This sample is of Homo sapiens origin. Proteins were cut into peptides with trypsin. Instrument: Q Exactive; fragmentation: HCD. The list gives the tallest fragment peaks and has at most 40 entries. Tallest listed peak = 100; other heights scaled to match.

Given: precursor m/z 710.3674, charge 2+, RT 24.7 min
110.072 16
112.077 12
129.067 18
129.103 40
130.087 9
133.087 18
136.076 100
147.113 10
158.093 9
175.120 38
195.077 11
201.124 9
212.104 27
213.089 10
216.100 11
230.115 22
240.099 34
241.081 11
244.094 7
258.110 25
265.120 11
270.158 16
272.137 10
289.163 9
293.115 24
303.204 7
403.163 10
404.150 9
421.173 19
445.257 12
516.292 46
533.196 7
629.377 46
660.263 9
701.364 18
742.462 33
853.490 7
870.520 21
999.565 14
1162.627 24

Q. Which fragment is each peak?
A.
- 136.08: imm Y
- 158.09: y1-NH3+
- 175.12: y1+
- 230.12: a2+
- 240.10: b2-H2O+
- 241.08: b2-NH3+
- 258.11: b2+
- 265.12: internal EY-CO
- 272.14: y2-NH3+
- 289.16: y2+
- 293.12: internal EY
- 403.16: b3-H2O+
- 404.15: b3-NH3+
- 421.17: b3+
- 445.26: y3+
- 516.29: y4+
- 533.20: b4-NH3+
- 629.38: y5+
- 660.26: b5-H2O+
- 701.36: prec-H2O++
- 742.46: y6+
- 853.49: y7-NH3+
- 870.52: y7+
- 999.57: y8+
- 1162.63: y9+

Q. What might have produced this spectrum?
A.
1. QEYEQLIAK(+27.99)NR [90%]

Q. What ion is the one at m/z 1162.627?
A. The ion y9+ gives the peak at m/z 1162.627; it corresponds to the last 9 residues (YEQLIAKNR), charge 1+.

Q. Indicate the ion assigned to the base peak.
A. Peak m/z 136.076 -> imm Y: the immonium ion of tyrosine.

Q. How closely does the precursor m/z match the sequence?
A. The deviation from the calculated m/z of 710.3650 is +3.4 ppm.